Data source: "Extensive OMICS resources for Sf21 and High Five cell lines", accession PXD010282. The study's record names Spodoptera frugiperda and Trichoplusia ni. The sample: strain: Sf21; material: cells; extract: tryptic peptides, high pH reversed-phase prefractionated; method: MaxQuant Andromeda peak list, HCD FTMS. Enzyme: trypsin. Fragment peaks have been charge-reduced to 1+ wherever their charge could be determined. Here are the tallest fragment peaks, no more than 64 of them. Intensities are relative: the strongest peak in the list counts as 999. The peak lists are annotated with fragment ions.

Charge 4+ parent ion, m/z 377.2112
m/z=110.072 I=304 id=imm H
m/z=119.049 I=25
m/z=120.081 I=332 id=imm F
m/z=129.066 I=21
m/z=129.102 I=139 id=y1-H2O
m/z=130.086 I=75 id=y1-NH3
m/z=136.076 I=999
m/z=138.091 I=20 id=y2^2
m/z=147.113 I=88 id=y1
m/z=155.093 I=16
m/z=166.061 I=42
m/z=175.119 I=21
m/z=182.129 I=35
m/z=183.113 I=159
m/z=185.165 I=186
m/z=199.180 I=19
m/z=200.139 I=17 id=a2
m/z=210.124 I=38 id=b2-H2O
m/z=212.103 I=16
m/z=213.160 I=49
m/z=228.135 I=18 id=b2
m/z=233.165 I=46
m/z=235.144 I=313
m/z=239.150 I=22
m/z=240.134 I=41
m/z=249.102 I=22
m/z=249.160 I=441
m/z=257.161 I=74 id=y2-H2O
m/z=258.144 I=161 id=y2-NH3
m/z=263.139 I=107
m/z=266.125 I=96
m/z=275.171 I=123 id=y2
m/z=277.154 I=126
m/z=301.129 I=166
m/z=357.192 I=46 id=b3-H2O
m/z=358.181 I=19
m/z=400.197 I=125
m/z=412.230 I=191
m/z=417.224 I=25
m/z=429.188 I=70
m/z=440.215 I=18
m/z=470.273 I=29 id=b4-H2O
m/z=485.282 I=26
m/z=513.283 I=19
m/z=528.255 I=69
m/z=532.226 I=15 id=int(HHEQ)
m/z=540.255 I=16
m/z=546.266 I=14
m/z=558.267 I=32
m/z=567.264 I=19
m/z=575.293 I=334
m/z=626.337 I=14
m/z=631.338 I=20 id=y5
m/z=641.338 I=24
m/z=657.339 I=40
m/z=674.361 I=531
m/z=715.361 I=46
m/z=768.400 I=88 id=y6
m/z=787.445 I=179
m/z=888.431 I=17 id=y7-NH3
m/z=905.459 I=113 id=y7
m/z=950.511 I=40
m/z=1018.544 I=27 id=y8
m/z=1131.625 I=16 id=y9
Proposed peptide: QVFLIHHEQVQK, 99%
Mods: none | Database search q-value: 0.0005 | Neutral mass: 1504.816 Da | Order taken from the database: Q1-V2, E8-V10